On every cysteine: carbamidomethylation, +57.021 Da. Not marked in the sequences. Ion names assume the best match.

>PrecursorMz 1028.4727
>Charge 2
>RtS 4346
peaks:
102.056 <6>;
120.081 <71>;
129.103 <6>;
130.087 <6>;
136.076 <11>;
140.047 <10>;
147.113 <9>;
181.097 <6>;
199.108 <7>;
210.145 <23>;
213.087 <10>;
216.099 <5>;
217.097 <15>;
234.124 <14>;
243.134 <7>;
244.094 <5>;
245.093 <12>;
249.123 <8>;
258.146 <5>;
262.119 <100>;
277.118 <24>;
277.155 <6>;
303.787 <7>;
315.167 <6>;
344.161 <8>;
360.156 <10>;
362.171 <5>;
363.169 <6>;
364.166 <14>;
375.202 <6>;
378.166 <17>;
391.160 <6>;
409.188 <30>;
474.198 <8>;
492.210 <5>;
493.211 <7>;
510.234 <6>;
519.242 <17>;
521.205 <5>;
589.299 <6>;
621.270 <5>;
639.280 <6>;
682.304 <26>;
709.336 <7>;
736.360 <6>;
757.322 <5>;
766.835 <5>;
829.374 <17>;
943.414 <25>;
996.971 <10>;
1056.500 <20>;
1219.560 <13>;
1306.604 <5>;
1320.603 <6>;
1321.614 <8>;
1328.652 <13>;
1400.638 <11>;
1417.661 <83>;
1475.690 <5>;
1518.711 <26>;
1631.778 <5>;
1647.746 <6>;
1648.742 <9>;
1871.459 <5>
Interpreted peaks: 147.113 [y_1 +K] | 519.242 [y_4 +NEE] | 682.304 [y_5 +Y] | 829.374 [y_6 +F] | 943.414 [y_7 +N] | 1056.500 [y_8 +L] | 1219.560 [y_9 +Y] | 1320.603 [y_10 +T] | 1417.661 [y_11 +P] | 709.336 [y_11^2+] | 1518.711 [y_12 +T] | 1647.746 [y_13 +E] | 262.119 [b_2 +FN] | 409.188 [b_3 +F] | 639.280 [b_5 +ET] | 129.103 [y_1-H2O] | 130.087 [y_1-NH3] | 258.146 [y_2-H2O] | 1400.638 [y_11-NH3] | 245.093 [b_2-NH3] | 521.205 [b_4-NH3] | 621.270 [b_5-H2O] | 234.124 [a_2] | 181.097 [internal TP-H2O] | 199.108 [internal TP] | 216.099 [internal NE-CO] | 244.094 [internal NE] | 249.123 [internal FE-CO] | 277.118 [internal FE] | 277.155 [internal YL] | 344.161 [internal PTY-H2O] | 360.156 [internal FET-H2O] | 362.171 [internal PTY] | 375.202 [internal LNF] | 378.166 [internal FET] | 391.160 [internal NFE] | 492.210 [internal NFET] | 589.299 [internal PTYLN] | 102.056 [Imm-E] | 120.081 [Imm-F] | 136.076 [Imm-Y] | 1321.614 [y_10 iso1] | 1648.742 [y_13 iso1]
Candidate peptides:
  FNFETPTYLNFYNEEK (0.99)
PTMs: none; Mass error: +2.3 ppm; Explained intensity: 79%; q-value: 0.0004; Measured neutral mass: 2054.931 Da; Stretches of unproven order: F1-N2, N13-E15

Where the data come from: Species of origin: Actinia fragacea. Conditions of this sample: extract: SDT buffer protein extract, trypsin digest. The proteins had been digested by trypsin. MS instrument: Q Exactive HF | fragmentation: HCD.